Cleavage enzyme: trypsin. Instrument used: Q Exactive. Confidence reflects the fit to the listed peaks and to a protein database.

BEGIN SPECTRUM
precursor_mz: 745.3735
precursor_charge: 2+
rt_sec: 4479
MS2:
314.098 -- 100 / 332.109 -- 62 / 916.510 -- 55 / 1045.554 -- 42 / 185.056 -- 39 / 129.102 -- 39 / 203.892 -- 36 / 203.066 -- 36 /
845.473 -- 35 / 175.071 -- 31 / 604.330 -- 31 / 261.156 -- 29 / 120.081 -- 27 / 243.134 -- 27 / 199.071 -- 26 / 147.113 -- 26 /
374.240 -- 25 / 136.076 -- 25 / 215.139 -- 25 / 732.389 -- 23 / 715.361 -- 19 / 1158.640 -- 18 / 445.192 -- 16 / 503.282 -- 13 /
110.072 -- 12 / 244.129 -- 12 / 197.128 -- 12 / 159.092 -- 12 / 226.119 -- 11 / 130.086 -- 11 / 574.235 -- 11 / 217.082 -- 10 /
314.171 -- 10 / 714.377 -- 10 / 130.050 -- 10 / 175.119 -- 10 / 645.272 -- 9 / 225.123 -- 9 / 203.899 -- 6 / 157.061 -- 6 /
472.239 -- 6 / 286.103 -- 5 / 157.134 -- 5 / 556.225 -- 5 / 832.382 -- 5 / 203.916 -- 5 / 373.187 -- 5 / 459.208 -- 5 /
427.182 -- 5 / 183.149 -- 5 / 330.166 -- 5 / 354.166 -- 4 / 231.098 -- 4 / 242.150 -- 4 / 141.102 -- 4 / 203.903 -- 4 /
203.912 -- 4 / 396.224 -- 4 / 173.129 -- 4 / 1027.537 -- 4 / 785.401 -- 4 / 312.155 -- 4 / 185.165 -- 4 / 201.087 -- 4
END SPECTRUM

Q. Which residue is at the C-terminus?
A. K, that is, lysine.

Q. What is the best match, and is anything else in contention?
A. DSELEALQTELNK (0.99)

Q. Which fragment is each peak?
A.
- y1+, 147.113
- y2+, 261.156
- y3+, 374.240
- y4+, 503.282
- y5+, 604.330
- y6+, 732.389
- y7+, 845.473
- y8+, 916.510
- y9+, 1045.554
- y10+, 1158.640
- b2+, 203.066
- b3+, 332.109
- b4+, 445.192
- b5+, 574.235
- b6+, 645.272
- y1-H2O+, 129.102
- y1-NH3+, 130.086
- y2-NH3+, 244.129
- y6-H2O+, 714.377
- y6-NH3+, 715.361
- y9-H2O+, 1027.537
- b2-H2O+, 185.056
- b3-H2O+, 314.098
- b4-H2O+, 427.182
- b5-H2O+, 556.225
- a2+, 175.071
- internal SE-H2O, 199.071
- internal EA, 201.087
- internal EL-CO, 215.139
- internal SE, 217.082
- internal EL-H2O, 225.123
- internal TE, 231.098
- internal LQ, 242.150
- internal EL, 243.134
- internal SEL-H2O, 312.155
- internal LEA, 314.171
- internal SEL, 330.166
- internal SELE, 459.208
- internal LQTE, 472.239

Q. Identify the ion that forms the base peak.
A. What appears at m/z 314.098 is b3-H2O+, namely the first 3 residues (DSE), charge 1+ after loss of water.

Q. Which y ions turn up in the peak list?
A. y1, y2, y3, y4, y5, y6, y7, y8, y9 and y10.

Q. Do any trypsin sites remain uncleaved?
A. None present.

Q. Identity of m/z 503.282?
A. At m/z 503.282: y4+, corresponding to the last 4 residues (ELNK), charge 1+.